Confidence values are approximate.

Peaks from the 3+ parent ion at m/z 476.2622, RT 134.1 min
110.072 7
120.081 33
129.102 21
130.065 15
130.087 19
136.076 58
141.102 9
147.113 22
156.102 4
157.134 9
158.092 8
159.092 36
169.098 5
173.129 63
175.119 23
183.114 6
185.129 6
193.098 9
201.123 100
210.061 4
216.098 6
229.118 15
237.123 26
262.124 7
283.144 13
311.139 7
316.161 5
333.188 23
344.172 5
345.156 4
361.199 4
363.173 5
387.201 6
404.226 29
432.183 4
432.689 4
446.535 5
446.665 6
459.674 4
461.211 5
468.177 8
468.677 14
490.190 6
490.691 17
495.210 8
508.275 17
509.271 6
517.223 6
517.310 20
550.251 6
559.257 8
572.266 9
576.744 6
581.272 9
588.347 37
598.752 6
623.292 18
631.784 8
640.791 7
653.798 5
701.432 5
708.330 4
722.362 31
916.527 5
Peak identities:
175.119	y1 +R
333.188	y3 +GT
404.226	y4 +A
517.310	y5 +L
588.347	y6 +A
701.432	y7 +L
916.527	y9 +NT
201.123	b2 +SI
158.092	y1-NH3
316.161	y3-NH3
387.201	y4-NH3
183.114	b2-H2O
708.330	b6-H2O
173.129	a2
157.134	internal LA-CO
185.129	internal LA
216.098	internal NT
283.144	internal YF-CO
311.139	internal YF
120.081	imm F
136.076	imm Y
Interpretation: SIYFNTLALAGTR 0.99
Molecular formula: C65H103N17O19
Calculated monoisotopic mass: 1425.7616 Da
Backbone bonds with an ion: 8 of 12
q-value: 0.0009
Taxon: Caenorhabditis elegans
Measured neutral mass: 1425.765 Da
Order taken from the database: S1-I2, Y3-F4, N5-T6, G11-T12

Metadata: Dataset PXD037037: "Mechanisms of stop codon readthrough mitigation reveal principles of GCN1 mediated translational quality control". Organisms in this study: Caenorhabditis elegans and Homo sapiens. The proteins underwent trypsin digestion. Spectra from Q Exactive HF, fragmentation method HCD.